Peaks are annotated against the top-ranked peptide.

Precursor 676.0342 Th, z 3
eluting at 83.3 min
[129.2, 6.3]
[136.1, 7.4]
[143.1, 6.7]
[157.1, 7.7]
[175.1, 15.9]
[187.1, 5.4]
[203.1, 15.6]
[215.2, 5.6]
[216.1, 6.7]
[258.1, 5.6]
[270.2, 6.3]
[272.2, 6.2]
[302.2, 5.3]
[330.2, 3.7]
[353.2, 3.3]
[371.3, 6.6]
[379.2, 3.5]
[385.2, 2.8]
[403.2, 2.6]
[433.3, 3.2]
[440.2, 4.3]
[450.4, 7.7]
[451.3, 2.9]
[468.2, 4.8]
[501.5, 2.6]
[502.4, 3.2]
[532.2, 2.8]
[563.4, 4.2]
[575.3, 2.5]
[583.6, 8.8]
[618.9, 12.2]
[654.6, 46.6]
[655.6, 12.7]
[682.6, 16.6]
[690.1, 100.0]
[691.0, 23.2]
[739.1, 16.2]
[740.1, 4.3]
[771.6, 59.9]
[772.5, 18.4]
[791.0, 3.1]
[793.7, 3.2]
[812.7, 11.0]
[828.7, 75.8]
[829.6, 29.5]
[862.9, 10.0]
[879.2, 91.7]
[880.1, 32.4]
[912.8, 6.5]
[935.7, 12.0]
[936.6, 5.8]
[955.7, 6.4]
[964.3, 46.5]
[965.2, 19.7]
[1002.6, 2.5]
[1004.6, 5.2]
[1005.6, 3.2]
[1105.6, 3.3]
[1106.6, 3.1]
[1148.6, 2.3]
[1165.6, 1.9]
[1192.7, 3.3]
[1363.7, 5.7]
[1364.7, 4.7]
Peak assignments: 175.1 [y1 +R], 258.1 [y4^2+ +LAR], 450.4 [y8^2+], 1002.6 [y9 +C], 1165.6 [y10 +Y], 583.6 [y10^2+], 618.9 [y11^2+ +A], 654.6 [y12^2+ +A], 690.1 [y13^2+ +A], 771.6 [y14^2+ +Y], 828.7 [y15^2+ +N], 879.2 [y16^2+ +T], 935.7 [y17^2+ +L], 964.3 [y18^2+ +G], 270.2 [b3 +VGL], 812.7 [b16^2+], 385.2 [y3-NH3], 1148.6 [y10-NH3], 353.2 [b4-H2O], 468.2 [b5-NH3], 129.2 [a2], 136.1 [imm Y]
Possible identities: {"VGLTNYAAAYCTGLLLARR": "near certain"}
Monoisotopic mass: 2025.0830 Da; Bonds covered: 14 of 18; From protein: Large ribosomal subunit protein uL18 (Rpl5, P47962); Location: 90-108; Species: Mus musculus; Observed mass: 2025.081 Da; Residues whose order the peaks leave open: T12-L15, A17-R18

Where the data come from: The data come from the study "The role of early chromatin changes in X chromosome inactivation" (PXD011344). Derived from Mus musculus. Conditions of this sample: strain: TX1072 female embryonic stem cell line or derived clone; material: embryonic stem cell nuclear extract; extract: anti-FLAG immunoprecipitation, on-bead digest. Digestion: trypsin. Instrument and fragmentation method: Orbitrap Fusion, HCD. Fragments were measured at unit resolution, so match them within 0.5 m/z.